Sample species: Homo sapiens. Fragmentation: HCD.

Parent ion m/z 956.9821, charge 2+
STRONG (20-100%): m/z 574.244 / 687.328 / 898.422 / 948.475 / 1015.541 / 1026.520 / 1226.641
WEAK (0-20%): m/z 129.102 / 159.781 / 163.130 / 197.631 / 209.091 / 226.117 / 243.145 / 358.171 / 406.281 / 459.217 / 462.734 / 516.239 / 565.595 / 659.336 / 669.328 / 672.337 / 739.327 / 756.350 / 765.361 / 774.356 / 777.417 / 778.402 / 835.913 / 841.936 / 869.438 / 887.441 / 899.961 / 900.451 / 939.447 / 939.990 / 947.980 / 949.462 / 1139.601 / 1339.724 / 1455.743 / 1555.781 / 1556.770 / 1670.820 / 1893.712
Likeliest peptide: NKDTDISIKPEGVREPD
Certainty: 0.99
Mods: none
Molecular formula: C80H133N23O31
Backbone bonds with an ion: 13 of 16
From protein: Reticulon-1 (RTN1, Q16799)
Protein positions: 224-240
Measured neutral mass: 1911.950 Da
Residues whose order the peaks leave open: P10-E11, G12-V13, P16-D17
Marked peaks: y4 (516.239), y6 (672.337), y8 (898.422), y9 (1026.520), y10 (1139.601), y11 (1226.641), y12 (1339.724), y14 (1555.781), y14^2+ (778.402), y15 (1670.820), y15^2+ (835.913), y16^2+ (899.961), b2 (243.145), b3 (358.171), b4 (459.217), b5 (574.244), b6 (687.328), b7 (774.356), b8 (887.441), b9 (1015.541), b14^2+ (777.417), b15^2+ (841.936), b2-NH3 (226.117), b7-H2O (756.350), b8-H2O (869.438), a6 (659.336), parent-H2O^2+ (947.980), parent-NH3^2+ (948.475)